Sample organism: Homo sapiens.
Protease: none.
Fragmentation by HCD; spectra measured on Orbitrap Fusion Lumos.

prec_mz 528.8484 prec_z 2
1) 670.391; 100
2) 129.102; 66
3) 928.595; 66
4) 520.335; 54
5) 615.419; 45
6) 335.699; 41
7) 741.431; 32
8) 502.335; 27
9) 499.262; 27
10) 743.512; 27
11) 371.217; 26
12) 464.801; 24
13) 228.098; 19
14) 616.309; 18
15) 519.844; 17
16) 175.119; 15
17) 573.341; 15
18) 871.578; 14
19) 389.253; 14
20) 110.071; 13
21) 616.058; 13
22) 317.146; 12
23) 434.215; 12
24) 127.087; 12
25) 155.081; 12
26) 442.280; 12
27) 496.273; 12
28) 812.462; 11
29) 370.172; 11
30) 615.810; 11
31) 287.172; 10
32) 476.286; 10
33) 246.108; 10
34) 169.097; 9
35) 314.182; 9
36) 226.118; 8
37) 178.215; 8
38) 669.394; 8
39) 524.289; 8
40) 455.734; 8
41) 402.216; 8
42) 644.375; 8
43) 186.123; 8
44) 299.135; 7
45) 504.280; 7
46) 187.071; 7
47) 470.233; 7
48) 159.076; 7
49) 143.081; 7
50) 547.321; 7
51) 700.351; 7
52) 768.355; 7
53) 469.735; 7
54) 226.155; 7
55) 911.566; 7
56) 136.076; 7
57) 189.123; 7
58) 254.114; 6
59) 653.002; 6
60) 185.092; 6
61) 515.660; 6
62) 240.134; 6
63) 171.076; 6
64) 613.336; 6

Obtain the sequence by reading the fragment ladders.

The precursor m/z of 528.8484 at charge 2+ translates to a neutral mass of 1055.682 Da.

The y-ion series, read from the C-terminus, with a start of 19.018 (water plus a proton):
y1 175.119: +156.101 = R
y3 389.253: +214.134 = a gap (could be L/I + T, in either order)
y4 502.335: +113.082 = L/I
y5 615.419: +113.084 = L/I
y6 743.512: +128.093 = K
y7 871.578: +128.066 = Q
y8 928.595: +57.017 = G
The whole peptide (MH+) lies 128.09 above the last y ion, matching K

For the b series, read from the N-terminus and start from a proton (1.007):
b2 186.123: +185.116 = a gap (could be G + K, in either order)
b3 314.182: +128.059 = Q
b4 442.280: +128.098 = K

What the steps support is KGQKLL<214.134>R; they leave the rest open. L = Leu or Ile.

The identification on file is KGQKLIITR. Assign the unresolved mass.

214.134 = IT (calculated 214.132)
Whole peptide: calculated 1055.682 Da, measured 1055.682.

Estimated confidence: almost certain
Peak labels: y8 (928.595), parent-NH3^2 (520.335), y5 (615.419), y4 (502.335), y6 (743.512), y8^2 (464.801), parent-H2O^2 (519.844), y1 (175.119), y7 (871.578), y3 (389.253), b4 (442.280), b2-NH3 (169.097), b3 (314.182), b2 (186.123), y8-NH3 (911.566)